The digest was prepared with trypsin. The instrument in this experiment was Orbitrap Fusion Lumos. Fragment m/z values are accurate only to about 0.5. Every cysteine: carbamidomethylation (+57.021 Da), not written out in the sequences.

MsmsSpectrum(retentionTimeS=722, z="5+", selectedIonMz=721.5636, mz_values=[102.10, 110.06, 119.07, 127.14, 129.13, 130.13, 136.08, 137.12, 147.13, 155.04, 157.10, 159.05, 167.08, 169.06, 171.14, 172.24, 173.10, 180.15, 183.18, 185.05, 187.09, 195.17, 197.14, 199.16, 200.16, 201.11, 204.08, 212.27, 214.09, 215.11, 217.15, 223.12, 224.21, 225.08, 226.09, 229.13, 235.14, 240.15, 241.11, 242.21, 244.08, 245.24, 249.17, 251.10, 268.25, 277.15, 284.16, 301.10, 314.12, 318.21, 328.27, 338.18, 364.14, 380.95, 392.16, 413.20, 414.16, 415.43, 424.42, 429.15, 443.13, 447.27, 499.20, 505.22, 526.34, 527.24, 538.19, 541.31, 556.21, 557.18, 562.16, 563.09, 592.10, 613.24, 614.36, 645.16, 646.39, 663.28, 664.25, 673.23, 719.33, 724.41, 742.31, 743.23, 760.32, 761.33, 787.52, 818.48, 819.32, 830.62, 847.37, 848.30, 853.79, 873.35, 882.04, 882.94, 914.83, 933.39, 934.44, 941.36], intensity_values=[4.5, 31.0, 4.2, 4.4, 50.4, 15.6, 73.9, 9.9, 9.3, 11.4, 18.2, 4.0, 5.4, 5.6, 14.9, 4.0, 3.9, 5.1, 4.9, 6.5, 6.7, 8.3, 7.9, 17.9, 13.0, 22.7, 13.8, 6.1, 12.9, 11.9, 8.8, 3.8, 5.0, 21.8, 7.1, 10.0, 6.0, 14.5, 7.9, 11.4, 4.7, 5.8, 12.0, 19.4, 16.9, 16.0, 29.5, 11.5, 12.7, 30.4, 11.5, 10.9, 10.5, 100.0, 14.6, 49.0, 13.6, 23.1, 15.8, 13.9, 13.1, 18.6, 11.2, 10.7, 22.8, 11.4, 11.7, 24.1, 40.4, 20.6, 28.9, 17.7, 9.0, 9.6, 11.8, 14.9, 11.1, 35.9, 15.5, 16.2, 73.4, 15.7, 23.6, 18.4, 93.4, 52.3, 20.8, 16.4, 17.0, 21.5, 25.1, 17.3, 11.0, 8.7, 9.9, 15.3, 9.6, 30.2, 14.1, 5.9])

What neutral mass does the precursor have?
3602.782 Da, obtained as 5 × (m/z − 1.00728).

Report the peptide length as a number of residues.
Residue count: 32.

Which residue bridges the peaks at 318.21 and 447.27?
Peak-to-peak difference 129.06; matches glutamate (E), residue mass 129.04.

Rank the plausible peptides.
KAQLDYVDLYLIHSPM[Oxidation]SLKPGEELSPTDENGK
Assignment confidence: 98%
Other possibilities: none close

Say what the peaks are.
760.32: y_7, 136.08: immonium Y, 719.33: b_6, 761.33: y_7 iso1, 129.13: y_1-H2O, 556.21: b_5, 663.28: y_6, 110.06: immonium H, 318.21: y_3, 933.39: b_8, 562.16: y_5, 847.37: y_8, 742.31: y_7-H2O, 830.62: b_14++, 447.27: y_4, 848.30: y_8 iso1, 818.48: b_7, 664.25: y_6 iso1, 934.44: b_8 iso1, 429.15: y_4-H2O, 204.08: y_2, 301.10: y_3-NH3, 147.13: y_1, 187.09: y_2-NH3, 224.21: y_4++

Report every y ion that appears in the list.
y1, y2, y3, y4, y5, y6, y7 and y8.

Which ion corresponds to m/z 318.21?
The m/z 318.21 peak is y_3, meaning the last 3 residues (NGK), charge 1+.

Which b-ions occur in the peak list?
b5, b6, b7, b8 and b14.